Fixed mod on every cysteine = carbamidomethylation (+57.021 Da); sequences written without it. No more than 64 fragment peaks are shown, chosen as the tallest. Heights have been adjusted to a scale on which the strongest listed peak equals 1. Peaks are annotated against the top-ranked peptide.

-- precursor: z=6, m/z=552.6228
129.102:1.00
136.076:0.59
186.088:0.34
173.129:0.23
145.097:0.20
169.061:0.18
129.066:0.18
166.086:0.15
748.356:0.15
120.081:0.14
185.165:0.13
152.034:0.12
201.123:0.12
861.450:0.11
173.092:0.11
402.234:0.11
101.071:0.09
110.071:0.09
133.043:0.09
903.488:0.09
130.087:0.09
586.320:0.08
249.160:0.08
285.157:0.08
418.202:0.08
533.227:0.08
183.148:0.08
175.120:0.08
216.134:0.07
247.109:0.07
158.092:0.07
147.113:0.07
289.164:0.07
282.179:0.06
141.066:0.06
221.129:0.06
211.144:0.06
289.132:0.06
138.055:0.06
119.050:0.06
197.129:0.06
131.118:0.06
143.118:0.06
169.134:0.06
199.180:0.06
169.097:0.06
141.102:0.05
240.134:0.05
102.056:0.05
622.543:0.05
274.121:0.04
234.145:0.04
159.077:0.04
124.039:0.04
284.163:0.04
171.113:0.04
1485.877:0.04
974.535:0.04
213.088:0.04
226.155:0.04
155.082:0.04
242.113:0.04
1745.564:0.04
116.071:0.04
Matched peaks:
| m/z | ion |
|---|---|
| 175.12 | y1 |
| 289.16 | y3 |
| 418.20 | y4 |
| 533.23 | y5 |
| 748.36 | y7 |
| 861.45 | y8 |
| 974.54 | y9 |
| 186.09 | b2 |
| 285.16 | b3 |
| 169.06 | b2-NH3 |
| 158.09 | a2 |
| 242.11 | internal PGS |
| 101.07 | immonium Q |
| 102.06 | immonium E |
| 110.07 | immonium H |
| 120.08 | immonium F |
| 133.04 | immonium C(cam) |
| 136.08 | immonium Y |
Best candidate: GQVLCKPGSIKPHTHFTGEVYILSKDEGGR - very likely, 90%
Formula: C146H232N42O44S
Share of listed intensity explained: 35%
Bonds covered: 9 of 29
Taxon: Cupriavidus necator
Precursor neutral mass: 3309.693 Da
Order not fixed by the main ion series: G1-Q2, L4-Y21, S24-K25

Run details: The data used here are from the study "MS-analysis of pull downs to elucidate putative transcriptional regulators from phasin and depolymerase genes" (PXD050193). The specimen is from Cupriavidus necator H16. Protease used: trypsin. Acquisition was done on Q Exactive HF. Charge deconvolution was applied to those fragments whose charge was readable.